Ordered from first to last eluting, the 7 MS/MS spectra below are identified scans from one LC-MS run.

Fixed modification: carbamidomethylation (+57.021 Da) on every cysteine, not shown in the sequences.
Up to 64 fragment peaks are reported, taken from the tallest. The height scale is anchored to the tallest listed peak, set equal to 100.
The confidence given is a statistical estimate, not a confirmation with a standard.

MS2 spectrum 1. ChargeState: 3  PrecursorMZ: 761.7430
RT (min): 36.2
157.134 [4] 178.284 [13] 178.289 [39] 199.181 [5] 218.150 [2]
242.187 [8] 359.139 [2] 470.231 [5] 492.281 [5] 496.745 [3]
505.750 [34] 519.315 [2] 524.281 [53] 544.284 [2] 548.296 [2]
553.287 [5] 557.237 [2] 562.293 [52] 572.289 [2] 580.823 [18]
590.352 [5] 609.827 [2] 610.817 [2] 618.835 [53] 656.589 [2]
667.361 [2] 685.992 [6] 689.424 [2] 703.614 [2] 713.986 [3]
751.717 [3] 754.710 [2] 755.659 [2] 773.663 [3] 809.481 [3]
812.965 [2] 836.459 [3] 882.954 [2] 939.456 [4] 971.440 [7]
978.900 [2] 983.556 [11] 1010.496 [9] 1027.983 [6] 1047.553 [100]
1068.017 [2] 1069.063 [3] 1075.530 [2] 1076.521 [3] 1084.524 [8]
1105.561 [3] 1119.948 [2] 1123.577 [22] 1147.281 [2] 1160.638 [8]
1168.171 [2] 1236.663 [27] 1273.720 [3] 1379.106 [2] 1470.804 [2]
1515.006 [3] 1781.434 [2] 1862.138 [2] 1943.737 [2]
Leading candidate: AHVKGESTEALLPNM(+15.99)VATSLAK
Confidence in the match: 0.99
Matched intensity: 73% | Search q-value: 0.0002
Ion assignments:
m/z 218.150: y_2
m/z 519.315: y_5
m/z 590.352: y_6
m/z 689.424: y_7
m/z 836.459: y_8
m/z 1047.553: y_10
m/z 524.281: y_10²⁺
m/z 1160.638: y_11
m/z 580.823: y_11²⁺
m/z 1273.720: y_12
m/z 939.456: b_9
m/z 470.231: b_9²⁺
m/z 1010.496: b_10
m/z 505.750: b_10²⁺
m/z 1123.577: b_11
m/z 562.293: b_11²⁺
m/z 1236.663: b_12
m/z 618.835: b_12²⁺
m/z 667.361: b_13²⁺
m/z 882.954: b_17²⁺
m/z 1069.063: b_21²⁺
m/z 983.556: y_10-CH4SO
m/z 492.281: y_10-CH4SO²⁺
m/z 496.745: b_10-H2O²⁺
m/z 1105.561: b_11-H2O
m/z 553.287: b_11-H2O²⁺
m/z 609.827: b_12-H2O²⁺
m/z 359.139: internal PNM(+15.99)

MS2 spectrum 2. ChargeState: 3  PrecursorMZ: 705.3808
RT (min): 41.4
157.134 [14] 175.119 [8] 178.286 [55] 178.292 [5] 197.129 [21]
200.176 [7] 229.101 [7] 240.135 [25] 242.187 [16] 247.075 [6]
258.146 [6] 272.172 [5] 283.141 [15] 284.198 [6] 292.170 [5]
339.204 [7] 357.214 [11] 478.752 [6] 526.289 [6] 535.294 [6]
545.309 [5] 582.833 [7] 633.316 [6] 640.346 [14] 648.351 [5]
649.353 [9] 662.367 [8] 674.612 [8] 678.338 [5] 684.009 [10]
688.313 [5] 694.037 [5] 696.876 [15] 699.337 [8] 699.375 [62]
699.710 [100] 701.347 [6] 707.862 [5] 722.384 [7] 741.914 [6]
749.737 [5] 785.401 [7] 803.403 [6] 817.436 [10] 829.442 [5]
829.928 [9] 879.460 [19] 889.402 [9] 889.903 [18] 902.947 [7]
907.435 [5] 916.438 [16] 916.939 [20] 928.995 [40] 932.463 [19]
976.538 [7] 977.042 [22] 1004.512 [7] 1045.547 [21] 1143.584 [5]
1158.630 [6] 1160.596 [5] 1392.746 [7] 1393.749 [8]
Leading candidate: EKVVEHPHILDIAQQAMR
Confidence in the match: 0.99
Matched intensity: 55% | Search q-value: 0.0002
Ion assignments:
m/z 175.119: y_1
m/z 633.316: y_5
m/z 817.436: y_7
m/z 932.463: y_8
m/z 1045.547: y_9
m/z 1158.630: y_10
m/z 648.351: y_11²⁺
m/z 1392.746: y_12
m/z 696.876: y_12²⁺
m/z 829.928: y_14²⁺
m/z 879.460: y_15²⁺
m/z 928.995: y_16²⁺
m/z 662.367: y_17³⁺
m/z 258.146: b_2
m/z 357.214: b_3
m/z 722.384: b_6
m/z 478.752: b_8²⁺
m/z 535.294: b_9²⁺
m/z 649.353: b_11²⁺
m/z 240.135: b_2-H2O
m/z 339.204: b_3-H2O
m/z 526.289: b_9-H2O²⁺
m/z 582.833: b_10-H2O²⁺
m/z 640.346: b_11-H2O²⁺
m/z 1393.749: b_12-NH3
m/z 699.375: prec-H2O³⁺
m/z 699.710: prec-NH3³⁺

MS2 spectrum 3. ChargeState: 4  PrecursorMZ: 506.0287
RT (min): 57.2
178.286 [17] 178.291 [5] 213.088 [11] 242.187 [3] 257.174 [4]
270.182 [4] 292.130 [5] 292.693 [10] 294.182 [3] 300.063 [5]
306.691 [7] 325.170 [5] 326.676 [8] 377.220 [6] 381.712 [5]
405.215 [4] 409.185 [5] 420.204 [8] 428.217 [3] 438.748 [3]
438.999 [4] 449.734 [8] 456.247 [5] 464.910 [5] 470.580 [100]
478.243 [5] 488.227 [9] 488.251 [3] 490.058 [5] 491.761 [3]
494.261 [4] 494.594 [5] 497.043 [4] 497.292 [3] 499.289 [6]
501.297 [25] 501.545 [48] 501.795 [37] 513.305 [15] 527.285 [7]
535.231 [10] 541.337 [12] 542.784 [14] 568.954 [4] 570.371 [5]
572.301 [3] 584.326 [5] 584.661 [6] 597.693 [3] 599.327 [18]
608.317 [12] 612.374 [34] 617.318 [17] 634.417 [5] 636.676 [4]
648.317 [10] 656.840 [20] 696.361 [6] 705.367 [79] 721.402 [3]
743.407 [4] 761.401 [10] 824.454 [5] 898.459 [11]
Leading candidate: IKAEVAPDLSVHLLDGMGR
Confidence in the match: 0.99
Matched intensity: 54% | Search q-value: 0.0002
Ion assignments:
m/z 420.204: y_4
m/z 535.231: y_5
m/z 648.317: y_6
m/z 761.401: y_7
m/z 898.459: y_8
m/z 449.734: y_8²⁺
m/z 542.784: y_10²⁺
m/z 599.327: y_11²⁺
m/z 656.840: y_12²⁺
m/z 705.367: y_13²⁺
m/z 470.580: y_13³⁺
m/z 494.261: y_14³⁺
m/z 527.285: y_15³⁺
m/z 636.676: y_18³⁺
m/z 242.187: b_2
m/z 541.337: b_5
m/z 612.374: b_6
m/z 306.691: b_6²⁺
m/z 824.454: b_8
m/z 696.361: y_13-H2O²⁺
m/z 213.088: internal PD
m/z 494.594: y_14³⁺ 13C

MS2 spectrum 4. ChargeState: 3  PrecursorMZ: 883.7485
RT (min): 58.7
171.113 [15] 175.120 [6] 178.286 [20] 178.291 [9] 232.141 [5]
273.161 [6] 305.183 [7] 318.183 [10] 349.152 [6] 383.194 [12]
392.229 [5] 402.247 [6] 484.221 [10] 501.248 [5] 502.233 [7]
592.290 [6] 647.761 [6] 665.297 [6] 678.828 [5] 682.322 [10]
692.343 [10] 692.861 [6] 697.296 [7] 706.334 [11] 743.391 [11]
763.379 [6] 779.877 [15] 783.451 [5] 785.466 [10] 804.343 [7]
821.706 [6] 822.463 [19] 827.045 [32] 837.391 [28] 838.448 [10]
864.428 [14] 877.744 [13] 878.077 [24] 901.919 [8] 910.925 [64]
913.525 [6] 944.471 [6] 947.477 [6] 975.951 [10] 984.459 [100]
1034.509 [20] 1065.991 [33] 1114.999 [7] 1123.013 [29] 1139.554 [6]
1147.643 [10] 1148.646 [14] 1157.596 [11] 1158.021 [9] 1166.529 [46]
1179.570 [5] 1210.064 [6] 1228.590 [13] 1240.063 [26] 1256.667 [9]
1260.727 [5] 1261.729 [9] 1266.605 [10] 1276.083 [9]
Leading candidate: DAWDAMAHHQMVVDEQGNLVAVGR
Confidence in the match: 0.90
Matched intensity: 13% | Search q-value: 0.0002
Ion assignments:
m/z 175.120: y_1
m/z 232.141: y_2
m/z 402.247: y_4
m/z 785.466: y_8
m/z 913.525: y_9
m/z 1157.596: y_11
m/z 1256.667: y_12
m/z 647.761: b_11²⁺
m/z 697.296: b_12²⁺
m/z 804.343: b_14²⁺
m/z 877.744: prec-H2O³⁺
m/z 878.077: prec-NH3³⁺

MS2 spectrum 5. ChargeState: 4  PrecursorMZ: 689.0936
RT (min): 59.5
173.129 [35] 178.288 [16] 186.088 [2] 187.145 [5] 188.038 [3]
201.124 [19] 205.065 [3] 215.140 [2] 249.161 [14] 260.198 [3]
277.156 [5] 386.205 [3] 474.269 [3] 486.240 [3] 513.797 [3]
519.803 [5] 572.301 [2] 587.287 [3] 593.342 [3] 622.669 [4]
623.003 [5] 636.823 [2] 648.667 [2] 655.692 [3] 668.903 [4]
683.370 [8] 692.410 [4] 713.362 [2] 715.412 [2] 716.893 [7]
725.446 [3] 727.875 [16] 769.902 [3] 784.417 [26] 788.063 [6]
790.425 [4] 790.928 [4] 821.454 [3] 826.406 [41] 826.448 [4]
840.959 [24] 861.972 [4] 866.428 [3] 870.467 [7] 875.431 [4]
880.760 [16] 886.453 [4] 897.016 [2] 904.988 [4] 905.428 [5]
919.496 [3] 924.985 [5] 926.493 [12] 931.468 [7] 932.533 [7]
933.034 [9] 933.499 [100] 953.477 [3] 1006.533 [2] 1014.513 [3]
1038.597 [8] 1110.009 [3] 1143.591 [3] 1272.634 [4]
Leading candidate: LYDGRTGEQFERPVTVGYMYMLK
Confidence in the match: 0.90
Matched intensity: 20% | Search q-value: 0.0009
Ion assignments:
m/z 260.198: y_2
m/z 905.428: y_7
m/z 931.468: y_15²⁺
m/z 788.063: y_20³⁺
m/z 826.406: y_21³⁺
m/z 880.760: y_22³⁺
m/z 277.156: b_2
m/z 875.431: b_15²⁺
m/z 953.477: b_17²⁺
m/z 866.428: b_15-H2O²⁺
m/z 249.161: a_2

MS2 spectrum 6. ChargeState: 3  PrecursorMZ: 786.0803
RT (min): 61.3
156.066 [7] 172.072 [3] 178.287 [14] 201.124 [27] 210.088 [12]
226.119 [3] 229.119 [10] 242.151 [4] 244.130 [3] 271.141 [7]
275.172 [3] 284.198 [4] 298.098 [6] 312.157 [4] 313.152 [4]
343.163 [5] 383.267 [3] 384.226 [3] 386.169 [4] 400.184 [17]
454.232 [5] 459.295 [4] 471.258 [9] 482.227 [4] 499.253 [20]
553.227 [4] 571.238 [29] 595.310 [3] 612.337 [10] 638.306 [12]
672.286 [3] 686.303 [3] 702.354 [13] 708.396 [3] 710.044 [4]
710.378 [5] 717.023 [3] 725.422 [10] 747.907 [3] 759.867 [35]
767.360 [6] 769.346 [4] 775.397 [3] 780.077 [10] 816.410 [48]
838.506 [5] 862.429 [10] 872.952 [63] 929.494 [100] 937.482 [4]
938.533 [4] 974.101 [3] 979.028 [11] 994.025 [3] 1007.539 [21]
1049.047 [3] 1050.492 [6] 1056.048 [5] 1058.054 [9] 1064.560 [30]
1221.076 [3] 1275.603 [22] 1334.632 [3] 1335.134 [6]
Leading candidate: DINGVLLLDKPQGMSSNDALQK
Confidence in the match: 0.99
Matched intensity: 79% | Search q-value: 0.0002
Ion assignments:
m/z 275.172: y_2
m/z 459.295: y_4
m/z 775.397: y_7
m/z 862.429: y_8
m/z 1050.492: y_10
m/z 1275.603: y_12
m/z 638.306: y_12²⁺
m/z 702.354: y_13²⁺
m/z 759.867: y_14²⁺
m/z 816.410: y_15²⁺
m/z 872.952: y_16²⁺
m/z 929.494: y_17²⁺
m/z 979.028: y_18²⁺
m/z 1007.539: y_19²⁺
m/z 1064.560: y_20²⁺
m/z 710.044: y_20³⁺
m/z 229.119: b_2
m/z 343.163: b_3
m/z 400.184: b_4
m/z 499.253: b_5
m/z 612.337: b_6
m/z 725.422: b_7
m/z 838.506: b_8
m/z 747.907: b_14²⁺
m/z 1056.048: y_20-NH3²⁺
m/z 482.227: b_5-NH3
m/z 595.310: b_6-NH3
m/z 708.396: b_7-NH3
m/z 201.124: a_2
m/z 471.258: a_5
m/z 780.077: prec-H2O³⁺
m/z 172.072: internal NG
m/z 226.119: internal PQ
m/z 242.151: internal LQ
m/z 244.130: internal DK
m/z 271.141: internal NGV
m/z 383.267: internal GVLL
m/z 384.226: internal INGV
m/z 710.378: y_20³⁺ 13C

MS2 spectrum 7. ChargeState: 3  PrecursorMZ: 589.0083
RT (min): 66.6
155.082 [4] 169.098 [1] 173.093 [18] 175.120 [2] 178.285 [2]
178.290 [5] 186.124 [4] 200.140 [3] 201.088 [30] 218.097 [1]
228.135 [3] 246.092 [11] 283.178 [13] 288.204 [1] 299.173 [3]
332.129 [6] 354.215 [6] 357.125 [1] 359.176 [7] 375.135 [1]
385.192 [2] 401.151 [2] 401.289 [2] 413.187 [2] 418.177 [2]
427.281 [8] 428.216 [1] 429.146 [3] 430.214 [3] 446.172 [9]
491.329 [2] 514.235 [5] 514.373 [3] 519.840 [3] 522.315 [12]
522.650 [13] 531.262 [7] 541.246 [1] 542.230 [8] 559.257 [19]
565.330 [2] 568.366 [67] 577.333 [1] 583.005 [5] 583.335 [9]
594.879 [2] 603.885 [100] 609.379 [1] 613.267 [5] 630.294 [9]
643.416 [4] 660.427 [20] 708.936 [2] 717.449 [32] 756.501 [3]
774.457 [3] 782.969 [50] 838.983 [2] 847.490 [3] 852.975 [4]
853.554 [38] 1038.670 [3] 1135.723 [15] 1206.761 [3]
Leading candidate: AEMNIAPGKPLELLLR
Confidence in the match: 0.99
Matched intensity: 96% | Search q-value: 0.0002
Ion assignments:
m/z 175.120: y_1
m/z 288.204: y_2
m/z 401.289: y_3
m/z 514.373: y_4
m/z 643.416: y_5
m/z 756.501: y_6
m/z 853.554: y_7
m/z 427.281: y_7²⁺
m/z 491.329: y_8²⁺
m/z 1038.670: y_9
m/z 519.840: y_9²⁺
m/z 1135.723: y_10
m/z 568.366: y_10²⁺
m/z 1206.761: y_11
m/z 603.885: y_11²⁺
m/z 660.427: y_12²⁺
m/z 717.449: y_13²⁺
m/z 782.969: y_14²⁺
m/z 522.315: y_14³⁺
m/z 847.490: y_15²⁺
m/z 565.330: y_15³⁺
m/z 201.088: b_2
m/z 332.129: b_3
m/z 446.172: b_4
m/z 559.257: b_5
m/z 630.294: b_6
m/z 594.879: y_11-H2O²⁺
m/z 708.936: y_13-NH3²⁺
m/z 774.457: y_14-NH3²⁺
m/z 838.983: y_15-NH3²⁺
m/z 429.146: b_4-NH3
m/z 541.246: b_5-H2O
m/z 542.230: b_5-NH3
m/z 613.267: b_6-NH3
m/z 173.093: a_2
m/z 418.177: a_4
m/z 531.262: a_5
m/z 583.005: prec-H2O³⁺
m/z 583.335: prec-NH3³⁺
m/z 155.082: internal PG
m/z 169.098: internal AP
m/z 186.124: internal GK
m/z 200.140: internal NI-CO
m/z 218.097: internal MN-CO
m/z 228.135: internal NI
m/z 246.092: internal MN
m/z 283.178: internal PGK
m/z 299.173: internal NIA
m/z 354.215: internal APGK
m/z 357.125: internal EMN-H2O
m/z 359.176: internal MNI
m/z 375.135: internal EMN
m/z 430.214: internal MNIA
m/z 522.650: y_14³⁺ 13C

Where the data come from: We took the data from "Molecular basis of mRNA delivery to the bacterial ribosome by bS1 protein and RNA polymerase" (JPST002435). Organism of origin: Escherichia coli. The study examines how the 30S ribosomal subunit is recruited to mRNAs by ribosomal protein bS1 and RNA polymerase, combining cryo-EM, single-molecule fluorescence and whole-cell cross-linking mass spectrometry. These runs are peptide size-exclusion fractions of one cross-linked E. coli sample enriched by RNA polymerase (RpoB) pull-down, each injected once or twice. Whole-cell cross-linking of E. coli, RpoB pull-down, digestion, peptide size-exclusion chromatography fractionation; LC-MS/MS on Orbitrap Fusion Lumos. Sample conditions: fraction: peptide SEC fraction 8. Enzyme: trypsin. Acquired on Orbitrap Fusion Lumos with HCD.